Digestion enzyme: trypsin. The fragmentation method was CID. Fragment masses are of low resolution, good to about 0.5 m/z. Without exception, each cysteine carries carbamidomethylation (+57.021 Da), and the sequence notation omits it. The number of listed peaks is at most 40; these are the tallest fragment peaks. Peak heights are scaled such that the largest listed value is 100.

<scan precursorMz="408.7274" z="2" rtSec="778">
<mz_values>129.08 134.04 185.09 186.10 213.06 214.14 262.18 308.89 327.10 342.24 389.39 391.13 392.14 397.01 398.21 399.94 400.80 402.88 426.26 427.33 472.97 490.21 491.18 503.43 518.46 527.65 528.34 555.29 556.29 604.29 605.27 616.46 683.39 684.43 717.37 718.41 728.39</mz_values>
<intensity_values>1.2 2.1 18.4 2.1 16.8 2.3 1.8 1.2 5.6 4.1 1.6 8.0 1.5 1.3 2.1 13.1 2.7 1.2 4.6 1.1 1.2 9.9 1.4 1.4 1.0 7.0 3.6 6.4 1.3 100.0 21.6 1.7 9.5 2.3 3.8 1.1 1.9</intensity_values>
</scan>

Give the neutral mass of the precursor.
815.440 Da, obtained as 2 × (m/z − 1.00728).

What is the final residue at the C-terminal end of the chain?
Aspartate, written D.

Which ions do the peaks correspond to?
134.04 y1 +D; 391.13 y3 +EK; 490.21 y4 +V; 604.29 y5 +N; 717.37 y6 +I; 213.06 b2 +VI; 327.10 b3 +N; 426.26 b4 +V; 555.29 b5 +E; 683.39 b6 +K; 342.24 b6^2; 185.09 a2; 398.21 a4; 399.94 parent-H2O^2; 392.14 y3 iso1; 427.33 b4 iso1; 491.18 y4 iso1; 556.29 b5 iso1; 605.27 y5 iso1; 684.43 b6 iso1; 718.41 y6 iso1

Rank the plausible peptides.
1. VINVEKD (very strong)

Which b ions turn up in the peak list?
b2, b3, b4, b5 and b6.

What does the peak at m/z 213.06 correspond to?
Assignment for m/z 213.06: b2, i.e. the first 2 residues (VI), charge 1+.

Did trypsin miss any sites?
1; cleavage was missed after K6.